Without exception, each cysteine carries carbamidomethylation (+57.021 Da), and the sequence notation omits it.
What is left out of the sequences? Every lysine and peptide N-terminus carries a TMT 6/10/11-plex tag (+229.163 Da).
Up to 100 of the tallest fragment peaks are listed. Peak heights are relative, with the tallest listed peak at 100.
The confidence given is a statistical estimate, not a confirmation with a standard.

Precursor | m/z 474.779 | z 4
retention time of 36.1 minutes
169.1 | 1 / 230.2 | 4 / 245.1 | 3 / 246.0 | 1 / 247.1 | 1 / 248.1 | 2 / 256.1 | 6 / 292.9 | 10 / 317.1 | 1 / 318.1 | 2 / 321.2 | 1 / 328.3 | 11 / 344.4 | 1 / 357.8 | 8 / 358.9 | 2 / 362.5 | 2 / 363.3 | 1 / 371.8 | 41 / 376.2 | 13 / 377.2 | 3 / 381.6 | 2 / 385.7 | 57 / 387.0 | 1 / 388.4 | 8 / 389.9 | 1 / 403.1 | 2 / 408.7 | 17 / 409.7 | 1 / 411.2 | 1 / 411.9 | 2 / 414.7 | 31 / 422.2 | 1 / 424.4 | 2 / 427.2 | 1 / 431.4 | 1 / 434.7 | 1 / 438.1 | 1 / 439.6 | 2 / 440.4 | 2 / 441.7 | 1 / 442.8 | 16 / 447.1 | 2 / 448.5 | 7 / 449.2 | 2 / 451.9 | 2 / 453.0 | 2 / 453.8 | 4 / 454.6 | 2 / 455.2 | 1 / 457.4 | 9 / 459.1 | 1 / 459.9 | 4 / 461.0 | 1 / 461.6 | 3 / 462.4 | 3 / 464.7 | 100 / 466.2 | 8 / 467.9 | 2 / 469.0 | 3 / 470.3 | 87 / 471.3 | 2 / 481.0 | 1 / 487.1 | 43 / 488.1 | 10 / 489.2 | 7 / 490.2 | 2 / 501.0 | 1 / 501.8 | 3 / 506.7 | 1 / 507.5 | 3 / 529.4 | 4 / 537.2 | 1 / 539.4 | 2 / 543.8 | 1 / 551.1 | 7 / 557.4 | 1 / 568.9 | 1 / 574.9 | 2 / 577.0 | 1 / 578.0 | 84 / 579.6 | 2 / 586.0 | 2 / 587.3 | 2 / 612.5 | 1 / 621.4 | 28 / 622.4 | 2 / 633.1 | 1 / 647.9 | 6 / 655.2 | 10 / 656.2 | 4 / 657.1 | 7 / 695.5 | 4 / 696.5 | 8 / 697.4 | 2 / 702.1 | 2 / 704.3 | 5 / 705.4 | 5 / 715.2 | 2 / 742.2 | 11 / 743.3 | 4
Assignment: SAVPASPARDPELK
Probability correct: 99%
Mods: only the fixed ones
Calculated mass: 1895.0882 Da
From protein: Distal membrane-arm assembly complex protein 1 (Dmac1, Q9CQ00)
Location: 31-44
Order not shown by the fragments: S1-V3, P4-A5, P7-E12
Marked peaks:
- 328.3: b5++
- 371.8: b6++
- 376.2: y1
- 377.2: y1 iso1
- 385.7: y8+++
- 414.7: y9+++
- 470.3: precursor-H2O++++
- 487.1: b3
- 488.1: b3 iso1
- 578.0: y8++
- 621.4: y9++
- 655.2: b5
- 656.2: b5 iso1
- 704.3: b12++
- 742.2: b6
- 743.3: b6 iso1

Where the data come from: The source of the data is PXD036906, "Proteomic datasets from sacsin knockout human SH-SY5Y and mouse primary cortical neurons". The material is from Mus musculus. Digestion of the proteins employed trypsin. The method of fragmentation was CID. Expect fragment mass errors of up to 0.5 m/z.